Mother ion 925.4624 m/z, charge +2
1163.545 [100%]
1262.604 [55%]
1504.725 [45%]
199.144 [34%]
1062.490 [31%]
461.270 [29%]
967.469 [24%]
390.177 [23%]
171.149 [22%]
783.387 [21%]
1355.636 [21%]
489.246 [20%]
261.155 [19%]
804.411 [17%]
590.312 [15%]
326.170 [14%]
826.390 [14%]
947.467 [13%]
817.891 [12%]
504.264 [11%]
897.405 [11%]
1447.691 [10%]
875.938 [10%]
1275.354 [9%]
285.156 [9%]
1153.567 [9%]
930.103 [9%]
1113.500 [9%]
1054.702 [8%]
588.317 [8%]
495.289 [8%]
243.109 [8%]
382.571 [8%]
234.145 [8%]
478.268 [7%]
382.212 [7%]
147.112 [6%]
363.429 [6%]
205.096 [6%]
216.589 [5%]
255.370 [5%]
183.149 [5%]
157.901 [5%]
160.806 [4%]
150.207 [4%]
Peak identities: 147.112 y1 | 261.155 y2 | 461.270 y4 | 590.312 y5 | 947.467 y8 | 1062.490 y9 | 1163.545 y10 | 1262.604 y11 | 1447.691 y13 | 1504.725 y14 | 826.390 y15^2 | 875.938 y16^2 | 199.144 b2 | 588.317 b6 | 817.891 y15-17^2 | 171.149 a2 | 205.096 FG internal | 243.109 GGQ internal | 285.156 GQV internal | 390.177 FGGQ internal
Possible peptides: {"VVFGGQVTDEEVESLNK": 0.99}
Elemental formula: C80H128N20O30
Error: -0.1 ppm
Backbone bonds with an ion: 12 of 16
Precursor neutral mass: 1848.910 Da

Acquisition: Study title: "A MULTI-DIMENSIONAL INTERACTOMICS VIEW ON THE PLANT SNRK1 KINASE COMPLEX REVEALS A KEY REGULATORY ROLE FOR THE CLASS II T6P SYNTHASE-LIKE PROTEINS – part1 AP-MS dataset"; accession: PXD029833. Sample from Arabidopsis thaliana. Protease used: trypsin.